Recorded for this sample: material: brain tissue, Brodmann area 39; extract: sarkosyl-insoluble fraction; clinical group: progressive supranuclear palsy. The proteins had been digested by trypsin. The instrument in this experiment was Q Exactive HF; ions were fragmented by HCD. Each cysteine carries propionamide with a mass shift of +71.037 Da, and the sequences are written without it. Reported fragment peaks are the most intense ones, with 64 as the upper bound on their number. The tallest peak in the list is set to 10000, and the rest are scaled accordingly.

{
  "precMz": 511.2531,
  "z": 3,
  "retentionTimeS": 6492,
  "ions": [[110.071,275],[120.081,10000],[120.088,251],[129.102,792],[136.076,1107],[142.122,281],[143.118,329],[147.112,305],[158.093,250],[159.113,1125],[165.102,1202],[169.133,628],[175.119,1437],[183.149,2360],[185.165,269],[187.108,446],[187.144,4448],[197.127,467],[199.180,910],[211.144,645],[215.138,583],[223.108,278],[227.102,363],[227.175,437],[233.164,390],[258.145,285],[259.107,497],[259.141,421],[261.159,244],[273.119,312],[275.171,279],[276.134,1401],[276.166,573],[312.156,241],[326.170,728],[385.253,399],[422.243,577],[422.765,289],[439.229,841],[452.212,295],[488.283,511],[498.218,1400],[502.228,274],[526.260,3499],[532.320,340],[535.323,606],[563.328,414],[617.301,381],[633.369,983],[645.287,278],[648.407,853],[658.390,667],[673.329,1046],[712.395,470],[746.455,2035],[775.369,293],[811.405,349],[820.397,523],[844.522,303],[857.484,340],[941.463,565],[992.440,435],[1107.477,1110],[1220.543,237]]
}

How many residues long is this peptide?
Length: 13 residues.

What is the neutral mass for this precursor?
From (m/z − 1.00728) × 3 we get 1530.737 Da.

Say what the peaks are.
120.081: imm F, 136.076: imm Y, 158.093: y1-NH3, 175.119: y1, 183.149: internal IP-CO, 187.144: a2, 197.127: b2-H2O, 211.144: internal IP, 215.138: b2, 259.141: y2-NH3, 276.166: y2, 326.170: internal PID, 439.229: y3, 498.218: internal PIDGD, 526.260: y4, 645.287: internal PIDGDF, 673.329: y5, 820.397: y6, 992.440: y8, 1107.477: y9

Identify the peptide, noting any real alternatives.
TIPIDGDFFSYTR (confidence 99%)
Looks chimeric with: FQLTFPLR [z=2] - 276.134: b2, 385.253: y3, 532.320: y4, 633.369: y5, 746.455: y6